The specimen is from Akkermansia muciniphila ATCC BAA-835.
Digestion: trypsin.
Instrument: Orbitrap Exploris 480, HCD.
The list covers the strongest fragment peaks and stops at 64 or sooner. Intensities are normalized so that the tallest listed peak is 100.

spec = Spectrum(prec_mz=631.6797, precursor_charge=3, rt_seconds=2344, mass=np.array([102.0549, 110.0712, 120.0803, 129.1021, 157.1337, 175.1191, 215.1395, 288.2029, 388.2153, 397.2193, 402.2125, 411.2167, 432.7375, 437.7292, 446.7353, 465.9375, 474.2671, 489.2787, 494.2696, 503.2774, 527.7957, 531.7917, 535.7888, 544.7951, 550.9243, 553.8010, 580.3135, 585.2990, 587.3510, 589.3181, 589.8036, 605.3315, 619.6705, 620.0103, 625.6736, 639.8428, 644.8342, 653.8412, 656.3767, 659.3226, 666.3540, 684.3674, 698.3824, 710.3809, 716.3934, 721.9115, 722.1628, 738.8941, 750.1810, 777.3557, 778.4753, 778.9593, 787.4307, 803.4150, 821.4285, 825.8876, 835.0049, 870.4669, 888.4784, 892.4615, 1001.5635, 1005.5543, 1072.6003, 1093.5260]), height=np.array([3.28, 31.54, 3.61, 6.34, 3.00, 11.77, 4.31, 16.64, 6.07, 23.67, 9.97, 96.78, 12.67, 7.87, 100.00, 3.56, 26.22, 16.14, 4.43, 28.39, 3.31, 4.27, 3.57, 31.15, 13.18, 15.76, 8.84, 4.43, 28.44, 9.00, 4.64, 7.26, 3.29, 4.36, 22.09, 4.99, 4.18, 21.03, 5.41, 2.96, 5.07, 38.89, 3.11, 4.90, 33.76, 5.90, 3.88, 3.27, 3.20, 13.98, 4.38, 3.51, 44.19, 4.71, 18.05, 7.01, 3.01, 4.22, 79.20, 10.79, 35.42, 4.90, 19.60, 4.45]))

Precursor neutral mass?
1892.017 Da. Working: subtract the proton mass 1.00728 from the m/z, then multiply by 3.

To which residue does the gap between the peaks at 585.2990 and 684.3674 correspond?
Here the gap is 99.0684, a match for valine (V) with its residue mass of 99.0684.

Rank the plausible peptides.
1. EADRIVHALTAELGELR, probability 0.99

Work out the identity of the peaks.
b8²⁺ 446.74
b7²⁺ 411.22
y8 888.48
y7 787.43
b6 684.37
y9 1001.56
y6 716.39
imm. H 110.07
b10-H2O²⁺ 544.80
y5 587.35
b9²⁺ 503.28
y4 474.27
precursor-H2O³⁺ 625.67
b12²⁺ 653.84
y10 1072.60
b7 821.43
y2 288.20
b10²⁺ 553.80
y1 175.12
b8 892.46
b7-H2O²⁺ 402.21
b11²⁺ 589.32
b11-H2O²⁺ 580.31
b8-H2O²⁺ 437.73
y11²⁺ 605.33
a6 656.38
b6-H2O 666.35
b9 1005.55
b13²⁺ 710.38
b15²⁺ 803.42
b5 585.30
b9-H2O²⁺ 494.27
internal LT 215.14
y8-H2O 870.47
b12-H2O²⁺ 644.83
y10-H2O²⁺ 527.80
a1 102.05
b14²⁺ 738.89
y6-H2O 698.38

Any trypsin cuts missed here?
1, C-terminal to R4.